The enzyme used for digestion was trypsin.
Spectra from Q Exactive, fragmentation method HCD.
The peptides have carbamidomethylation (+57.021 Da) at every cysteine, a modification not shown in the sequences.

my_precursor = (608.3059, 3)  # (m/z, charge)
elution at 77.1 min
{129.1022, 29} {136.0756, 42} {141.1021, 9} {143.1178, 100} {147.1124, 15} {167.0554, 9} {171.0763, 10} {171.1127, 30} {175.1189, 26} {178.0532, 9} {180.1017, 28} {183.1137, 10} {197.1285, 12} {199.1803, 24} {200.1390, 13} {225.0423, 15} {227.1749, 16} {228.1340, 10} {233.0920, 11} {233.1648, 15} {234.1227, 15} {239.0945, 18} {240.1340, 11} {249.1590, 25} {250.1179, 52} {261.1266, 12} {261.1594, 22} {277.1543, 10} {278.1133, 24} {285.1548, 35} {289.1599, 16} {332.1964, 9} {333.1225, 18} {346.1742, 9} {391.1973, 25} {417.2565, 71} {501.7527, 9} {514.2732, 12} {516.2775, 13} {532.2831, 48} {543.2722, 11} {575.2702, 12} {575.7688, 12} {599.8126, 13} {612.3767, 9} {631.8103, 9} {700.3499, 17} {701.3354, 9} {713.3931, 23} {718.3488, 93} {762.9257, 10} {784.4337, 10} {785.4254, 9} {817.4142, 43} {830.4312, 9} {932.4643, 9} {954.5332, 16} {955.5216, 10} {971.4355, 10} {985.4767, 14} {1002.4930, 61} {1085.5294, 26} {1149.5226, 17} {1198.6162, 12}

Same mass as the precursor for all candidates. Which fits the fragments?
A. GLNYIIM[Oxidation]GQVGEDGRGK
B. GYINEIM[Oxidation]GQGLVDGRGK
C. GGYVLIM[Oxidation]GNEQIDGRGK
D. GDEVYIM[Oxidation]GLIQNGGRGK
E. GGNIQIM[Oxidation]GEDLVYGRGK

It's A: GLNYIIM[Oxidation]GQVGEDGRGK. Matched ions (b and y): 12 for A, 3 for B, 4 for C, 2 for D and 2 for E.

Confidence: confident
Assigned peaks: y1-H2O at 129.1022, imm(Y) at 136.0756, a2 at 143.1178, y1 at 147.1124, b2 at 171.1127, internal-II-CO at 199.1803, internal-LN-CO at 200.1390, internal-II at 227.1749, internal-LN at 228.1340, internal-YI-CO at 249.1590, internal-NY-CO at 250.1179, internal-IM[Oxidation] at 261.1266, internal-YI at 277.1543, internal-NY at 278.1133, b3 at 285.1548, internal-M[Oxidation]GQ at 333.1225, internal-LNY at 391.1973, y4 at 417.2565, y10(2+) at 501.7527, y5-H2O at 514.2732, y5 at 532.2831, y11-CH4SO(2+) at 543.2722, y11(2+) at 575.2702, y11(2+) 13C at 575.7688, y12-CH4SO(2+) at 599.8126, y12(2+) at 631.8103, y7 at 718.3488, y8 at 817.4142, y10-NH3 at 985.4767, y10 at 1002.4930, y11-CH4SO at 1085.5294, y11 at 1149.5226, y12-CH4SO at 1198.6162